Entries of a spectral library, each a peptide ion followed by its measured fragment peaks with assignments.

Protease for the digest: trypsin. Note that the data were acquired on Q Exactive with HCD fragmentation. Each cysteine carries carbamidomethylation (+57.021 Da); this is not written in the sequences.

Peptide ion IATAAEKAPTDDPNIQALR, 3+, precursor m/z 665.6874
143.118;15,145.097;18 <int AT-CO>,157.133;51 <a2>,173.092;20 <int AT>,175.119;28 <y1>,185.128;55 <b2>,
189.123;16,212.103;13 <int PN>,219.149;42,226.119;14,231.097;14,240.134;19 <int EK-H2O>,
244.166;16,247.144;64,258.145;16 <int EK>,268.165;14 <b3-H2O>,277.118;13,286.175;16 <b3>,
290.171;28,329.182;14 <int AEK>,339.203;12 <b4-H2O>,359.239;19 <y3>,376.187;40,378.165;12,
383.191;15,400.219;19 <int AAEK>,401.202;14,406.242;43 <y7^2>,419.214;16,471.258;15,
477.234;24,487.300;43 <y4>,534.257;17,554.296;13,572.305;36,600.383;28 <y5>,
607.360;17,620.318;19 <y11^2>,621.986;12,643.334;22,647.342;24,655.842;16 <y12^2>,
656.346;18 <y12^2 iso1>,714.428;24 <y6>,719.886;16 <y13^2>,756.438;15,770.347;13,773.350;14,
784.406;13 <y14^2>,811.480;99 <y7>,819.923;32 <y15^2>,828.368;12,855.439;21 <y16^2>,871.393;21,
905.968;46 <y17^2>,926.504;22 <y8>,932.486;12 <y18-H2O^2>,933.475;19,941.483;21 <y18^2>,1000.455;17,
1041.525;15 <y9>,1071.509;17,1239.631;100 <y11>,1310.671;31 <y12>
Confidence: 99%

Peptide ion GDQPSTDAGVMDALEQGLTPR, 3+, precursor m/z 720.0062
157.133;10,159.091;9,173.128;12,175.119;25 <y1>,183.149;40,185.164;100,
197.128;11,201.123;10,211.144;18,213.159;43,234.123;12,242.149;16,
243.132;12,254.149;12,258.144;11,268.165;16,272.172;32 <y2>,301.114;13 <b3>,
301.150;18,313.187;11,339.202;18,372.190;14,373.220;38 <y3>,414.237;9,
422.240;14,440.251;12,468.729;16,485.270;9,495.728;10,543.328;35 <y5>,
601.803;9,613.339;12,631.370;17,640.372;60,667.382;11,671.384;28 <y6>,
699.344;12,704.346;12,713.011;19,713.340;38,738.416;16,741.428;18,
800.425;36 <y7>,840.500;10,851.506;12,913.509;15 <y8>,921.429;11,928.399;9 <b10>,
929.447;11 <y18^2>,936.451;19,941.531;16,990.455;13,1008.456;14,1020.565;11,
1069.598;23,1099.571;12 <y10>,1115.041;9,1151.639;36,1178.566;16,1220.604;9,
1230.610;9 <y11>,1277.638;20,1279.736;32,1390.720;9
Confidence: 99%

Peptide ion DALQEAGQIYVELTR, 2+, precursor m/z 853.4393
119.844;5,120.081;11,136.075;6 <imm. Y>,157.133;5 <int AL-CO>,159.076;9 <a2>,175.119;13 <y1>,
185.128;8 <int AL>,187.071;32 <b2>,215.139;11 <int LT>,232.140;7,241.081;6,242.149;34 <int LQ>,
243.133;14 <int EL>,257.124;8 <int AGQ>,258.108;22 <int QE>,272.159;8 <a3>,276.166;14 <y2>,300.155;36 <b3>,
313.186;5 <int ALQ>,317.181;9,329.145;11 <int QEA>,330.181;25,339.203;9,348.192;11,
371.192;15 <int LQE>,389.250;18 <y3>,427.145;8,428.212;15 <b4>,442.227;6 <int ALQE>,452.289;7,
497.197;6,498.185;8,518.293;35 <y4>,538.286;7,557.254;21 <b5>,610.282;9 <b6-H2O>,
617.362;27 <y5>,628.292;13 <b6>,685.317;6 <b7>,694.861;25 <y12-H2O^2>,712.409;24,780.423;63 <y6>,
813.367;8 <b8>,821.478;6,859.477;21,893.508;38 <y7>,915.534;5,926.459;9 <b9>,
974.504;28,978.454;6,1021.566;21 <y8>,1078.586;100 <y9>,1087.588;30,1139.113;7,
1149.623;87 <y10>,1200.671;7,1257.693;29,1258.697;31,1260.668;7,1261.649;7 <y11-NH3>,
1278.667;73 <y11>,1350.719;7,1389.702;10 <y12-NH3>,1406.725;22 <y12>
Confidence: 99%

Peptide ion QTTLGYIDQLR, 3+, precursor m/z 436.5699
91.055;3,96.821;6,101.071;6 <a1>,104.053;15,116.053;17,120.081;8,
129.102;4,130.086;3,132.081;3,136.076;55 <imm. Y>,147.113;8,158.092;3 <y1-NH3>,
175.119;13 <y1>,183.112;5,185.091;5,187.144;3,189.102;20,193.097;4,
201.122;3 <int ID-CO>,212.103;4 <b2-H2O>,217.096;3,227.624;3,229.117;4 <int ID>,230.113;4 <b2>,
235.126;4,244.093;7 <int DQ>,248.160;12,249.160;3,263.121;10,271.175;4 <y2-NH3>,
272.159;3 <int TLG>,288.203;10 <y2>,298.176;1,313.150;4 <b3-H2O>,322.689;3 <y5^2>,328.140;3,
332.123;3,334.139;3,357.175;3 <int IDQ>,395.229;7,399.233;6 <y3-NH3>,412.201;3,
416.261;31 <y3>,418.141;5,427.218;5 <b4-NH3>,465.244;3,466.271;11,481.254;3,
483.257;10 <b5-H2O>,484.244;8 <b5-NH3>,501.266;9 <b5>,513.276;4 <y4-H2O>,514.263;6 <y4-NH3>,531.288;100 <y4>,
581.292;31,618.324;4,628.302;5,644.372;24 <y5>,646.316;12 <b6-H2O>,664.330;6 <b6>,
728.360;7,740.360;12,807.426;2,864.452;3 <y7>
Confidence: 99%

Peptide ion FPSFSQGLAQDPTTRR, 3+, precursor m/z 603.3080
129.066;3,129.102;5,136.075;8,143.118;6,157.097;8 <int PS-CO>,157.133;4 <int LA-CO>,
173.128;47,175.119;18 <y1>,177.102;6,185.092;10 <int PS>,185.128;4 <int LA>,185.164;5,
187.144;6,201.123;26,207.113;6,217.133;17 <a2>,244.165;3,245.128;10 <b2>,
248.139;6,288.202;9,314.148;5 <b3-H2O>,315.687;39 <y5^2>,332.159;5 <b3>,394.213;4,
402.166;3,420.177;5,472.748;4 <y8^2>,478.276;5,512.299;5,515.930;4,
554.285;61 <y15^3>,557.804;15 <y10^2>,589.334;5,594.790;6,606.278;4,607.321;6,
613.323;5 <y11-NH3^2>,621.831;10 <y11^2>,630.367;22 <y5>,659.361;4,665.347;42 <y12^2>,678.356;23,
680.375;4,680.879;5,700.330;3,716.381;13,718.366;4,738.881;35 <y13^2>,
773.390;7 <y14-H2O^2>,782.397;100 <y14^2>,787.416;21,791.438;9,798.372;10,799.423;7,
819.422;3,822.521;4,830.921;26 <y15^2>,878.472;7,928.527;8,934.427;4,
935.491;19,936.506;4,1006.531;48,1031.475;4
Confidence: 99%